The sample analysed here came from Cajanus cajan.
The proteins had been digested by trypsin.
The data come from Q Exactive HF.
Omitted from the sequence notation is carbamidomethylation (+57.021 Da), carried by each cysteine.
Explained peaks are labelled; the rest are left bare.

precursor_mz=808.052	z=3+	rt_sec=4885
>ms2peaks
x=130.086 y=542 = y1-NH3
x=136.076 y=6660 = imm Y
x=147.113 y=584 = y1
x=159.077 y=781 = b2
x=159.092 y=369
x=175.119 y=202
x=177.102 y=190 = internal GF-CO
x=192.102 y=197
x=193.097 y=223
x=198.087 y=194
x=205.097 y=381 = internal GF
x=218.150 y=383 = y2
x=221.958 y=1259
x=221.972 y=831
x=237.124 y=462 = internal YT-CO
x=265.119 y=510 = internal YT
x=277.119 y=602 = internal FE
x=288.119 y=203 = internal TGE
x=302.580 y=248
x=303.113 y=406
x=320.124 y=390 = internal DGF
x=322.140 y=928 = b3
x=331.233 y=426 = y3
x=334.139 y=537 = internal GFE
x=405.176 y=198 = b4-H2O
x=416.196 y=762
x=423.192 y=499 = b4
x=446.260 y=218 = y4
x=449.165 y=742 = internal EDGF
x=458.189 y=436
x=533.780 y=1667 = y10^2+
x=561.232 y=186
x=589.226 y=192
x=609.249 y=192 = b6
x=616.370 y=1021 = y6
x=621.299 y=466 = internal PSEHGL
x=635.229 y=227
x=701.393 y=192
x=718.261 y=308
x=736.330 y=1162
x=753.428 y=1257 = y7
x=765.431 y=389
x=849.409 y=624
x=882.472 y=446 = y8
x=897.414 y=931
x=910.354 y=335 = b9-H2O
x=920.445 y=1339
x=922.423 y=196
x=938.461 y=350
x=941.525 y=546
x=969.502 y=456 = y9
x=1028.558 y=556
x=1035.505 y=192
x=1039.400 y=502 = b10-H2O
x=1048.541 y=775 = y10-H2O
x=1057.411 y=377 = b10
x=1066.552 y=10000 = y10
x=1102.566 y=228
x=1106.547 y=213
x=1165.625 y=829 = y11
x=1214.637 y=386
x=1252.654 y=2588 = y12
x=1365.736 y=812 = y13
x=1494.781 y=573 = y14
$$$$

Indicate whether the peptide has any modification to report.
No, none to report.

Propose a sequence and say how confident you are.
1. TGYTGEDGFEISVPSEHGLDLAK | very high, 99%

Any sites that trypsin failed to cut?
None were missed.

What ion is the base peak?
The annotation at m/z 1066.552 is y10, which stands for the last 10 residues (PSEHGLDLAK), charge 1+.

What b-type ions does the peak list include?
b2, b3, b4, b6 and b10.

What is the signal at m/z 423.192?
m/z: 423.192 | Ion: b4 | Description: the first 4 residues (TGYT), charge 1+